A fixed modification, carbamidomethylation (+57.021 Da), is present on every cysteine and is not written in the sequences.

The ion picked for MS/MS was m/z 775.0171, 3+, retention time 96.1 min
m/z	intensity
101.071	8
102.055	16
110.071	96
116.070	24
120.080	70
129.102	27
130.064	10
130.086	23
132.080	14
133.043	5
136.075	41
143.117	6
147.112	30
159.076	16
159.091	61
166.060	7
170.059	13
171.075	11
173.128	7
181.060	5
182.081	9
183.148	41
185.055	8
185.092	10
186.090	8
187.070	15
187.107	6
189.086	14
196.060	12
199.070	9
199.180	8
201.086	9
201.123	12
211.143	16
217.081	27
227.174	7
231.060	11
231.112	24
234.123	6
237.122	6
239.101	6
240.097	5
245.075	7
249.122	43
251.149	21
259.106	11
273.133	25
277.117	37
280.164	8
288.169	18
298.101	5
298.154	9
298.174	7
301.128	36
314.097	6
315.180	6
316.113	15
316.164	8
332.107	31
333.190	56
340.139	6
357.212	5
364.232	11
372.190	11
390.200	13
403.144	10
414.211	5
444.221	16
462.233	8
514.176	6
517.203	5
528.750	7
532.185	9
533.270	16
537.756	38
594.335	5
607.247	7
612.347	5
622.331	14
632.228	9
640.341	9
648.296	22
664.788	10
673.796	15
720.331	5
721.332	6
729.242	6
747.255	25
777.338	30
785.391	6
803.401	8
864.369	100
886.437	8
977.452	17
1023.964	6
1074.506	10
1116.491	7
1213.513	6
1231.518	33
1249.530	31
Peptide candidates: {"EFLIHYTDDDPLSEDAEWK": "99%"}
Mods: none | Monoisotopic mass: 2322.0328 Da | Precursor mass error: -1.4 ppm | Intensity explained: 81% | Backbone bonds with an ion: 13 of 18 | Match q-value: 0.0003 | Protein: Uncharacterized protein (Bma-dig-1, A0A4E9F4E4) | Protein positions: 1428-1446 | Order not shown by the fragments: E1-F2, I4-H5, T7-D10
Annotated peaks: 864.369 (y7), 110.071 (immonium H), 120.080 (immonium F), 159.091 (immonium W), 333.190 (y2), 249.122 (a2), 136.075 (immonium Y), 183.148 (int. PL-28), 537.756 (y9^2), 277.117 (b2), 301.128 (int. HY), 1231.518 (b10-18), 332.107 (int. TDD), 1249.530 (b10), 777.338 (y6), 147.112 (y1), 217.081 (int. TD), 129.102 (y1-18), 273.133 (int. HY-28), 130.086 (y1-17), 648.296 (y5), 251.149 (int. IH), 977.452 (y8), 444.221 (y3-18), 102.055 (a1), 159.076 (int. DA-28), 533.270 (y4), 211.143 (int. PL), 187.070 (int. DA), 316.113 (int. EDA), 673.796 (b11^2), 622.331 (b5-18), 189.086 (int. TD-28), 390.200 (b3), 201.123 (int. LS), 372.190 (b3-18), 231.060 (int. DD), 364.232 (int. LIH), 259.106 (b2-18), 1074.506 (y9), 403.144 (int. SEDA), 664.788 (b11-18^2), 201.086 (int. AE), 640.341 (b5), 199.070 (int. TD-18), 199.180 (int. LI-28), 316.164 (y2-17), 280.164 (int. PLS-18), 803.401 (b6), 886.437 (b7-18), 462.233 (y3), 227.174 (int. LI), 528.750 (y9-18^2), 245.075 (int. ED), 1116.491 (b9-18), 298.174 (int. PLS), 173.128 (int. LS-28), 785.391 (b6-18), 314.097 (int. TDD-18), 1023.964 (y17^2), 315.180 (y2-18), 721.332 (b12-18^2), 612.347 (a5), 298.101 (int. EDA-18), 414.211 (int. IHY), 517.203 (int. HYTD)

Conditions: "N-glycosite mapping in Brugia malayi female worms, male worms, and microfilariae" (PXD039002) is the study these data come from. The material is from Brugia malayi. Recorded for this sample: material: microfilariae; time: microfilariae; treatment: PNGase F deglycosylation in 18O water; extract: total tryptic peptides (no enrichment). For digestion, trypsin was used. Data were collected with HCD fragmentation on Q Exactive.